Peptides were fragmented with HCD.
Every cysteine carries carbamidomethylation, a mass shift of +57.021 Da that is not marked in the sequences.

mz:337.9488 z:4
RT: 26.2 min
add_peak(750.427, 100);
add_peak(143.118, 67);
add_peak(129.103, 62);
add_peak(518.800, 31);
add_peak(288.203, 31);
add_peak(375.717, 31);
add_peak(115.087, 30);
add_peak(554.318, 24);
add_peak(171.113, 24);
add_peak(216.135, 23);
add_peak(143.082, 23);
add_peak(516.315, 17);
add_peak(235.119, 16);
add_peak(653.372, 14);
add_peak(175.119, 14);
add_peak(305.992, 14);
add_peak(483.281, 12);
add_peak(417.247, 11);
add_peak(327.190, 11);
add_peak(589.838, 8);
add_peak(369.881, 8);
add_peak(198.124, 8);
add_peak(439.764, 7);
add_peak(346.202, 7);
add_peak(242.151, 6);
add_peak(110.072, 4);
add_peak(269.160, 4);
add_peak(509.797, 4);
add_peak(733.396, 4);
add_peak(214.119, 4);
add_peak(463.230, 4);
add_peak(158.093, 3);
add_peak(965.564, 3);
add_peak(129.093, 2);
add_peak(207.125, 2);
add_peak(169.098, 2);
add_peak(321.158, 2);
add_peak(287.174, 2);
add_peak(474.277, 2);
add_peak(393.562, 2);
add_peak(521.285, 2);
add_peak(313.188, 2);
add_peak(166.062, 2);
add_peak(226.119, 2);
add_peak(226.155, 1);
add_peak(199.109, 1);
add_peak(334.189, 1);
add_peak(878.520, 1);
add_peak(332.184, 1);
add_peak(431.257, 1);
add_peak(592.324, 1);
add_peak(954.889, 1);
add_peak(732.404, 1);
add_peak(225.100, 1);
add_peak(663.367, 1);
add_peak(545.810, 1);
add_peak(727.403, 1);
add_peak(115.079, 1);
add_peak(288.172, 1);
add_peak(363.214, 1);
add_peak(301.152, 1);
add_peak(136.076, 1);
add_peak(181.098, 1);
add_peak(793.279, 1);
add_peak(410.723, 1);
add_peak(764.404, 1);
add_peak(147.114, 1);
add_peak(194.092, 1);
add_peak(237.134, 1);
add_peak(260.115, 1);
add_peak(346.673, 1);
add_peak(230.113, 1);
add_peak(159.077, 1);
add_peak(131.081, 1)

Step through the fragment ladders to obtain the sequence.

Precursor neutral mass is 1347.766 Da (m/z 337.9488, charge state 4+).

y series, reading in from the C-terminus, initial value water plus a proton (19.018):
y1 175.119: +156.101 = R
y2 288.203: +113.084 = L/I
y3 417.247: +129.044 = E
y4 516.315: +99.068 = V
y5 653.372: +137.057 = H
y6 750.427: +97.055 = P
y7 878.520: +128.093 = K
End of the y ladder to MH+: 470.25 = unidentified residues

b ladder, starting at 1.007 for a proton, read from the N-terminus:
b2 171.113: +170.106 = maybe A + V, or G + L/I; order not shown
b3 242.151: +71.038 = A
b4 313.188: +71.037 = A

From b 313.188, y 878.520 and the neutral mass: 158.07 = maybe A + S, or G + T; order not shown

Together the steps give [170.106 Da]AA[158.07 Da]KPHVELR, with each open stretch written as its mass. Mass does not tell L from I, so L stands for either.

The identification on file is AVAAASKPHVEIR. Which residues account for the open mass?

170.106 = AV (calculated 170.106)
158.07 = AS (calculated 158.069)
Calculated mass 1347.762 Da; observed 1347.766 Da.

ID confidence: high, 99%
Fragment annotation: immonium H = 110.072; internal AA-28 = 115.087; internal AS-28 = 131.081; internal AA = 143.082; a2 = 143.118; y1-17 = 158.093; internal AS = 159.077; b2 = 171.113; y1 = 175.119; internal SK-18 = 198.124; internal PH-28 = 207.125; internal AAA = 214.119; internal SK = 216.135; internal KP = 226.155; internal AAS = 230.113; internal PH = 235.119; internal HV = 237.134; b3 = 242.151; internal ASK-18 = 269.160; internal ASK = 287.174; y2 = 288.203; internal AAAS = 301.152; b4 = 313.188; y5(2+) = 327.190; internal PHV = 334.189; y9(3+) = 346.202; internal KPH = 363.214; y10(3+) = 369.881; y6(2+) = 375.717; y11(3+) = 393.562; y3 = 417.247; y7(2+) = 439.764; internal PHVE = 463.230; y8-18(2+) = 474.277; y8(2+) = 483.281; y9-18(2+) = 509.797; y4 = 516.315; y9(2+) = 518.800; y10-17(2+) = 545.810; y10(2+) = 554.318; y11(2+) = 589.838; y5 = 653.372; y6-17 = 733.396; y6 = 750.427; y7 = 878.520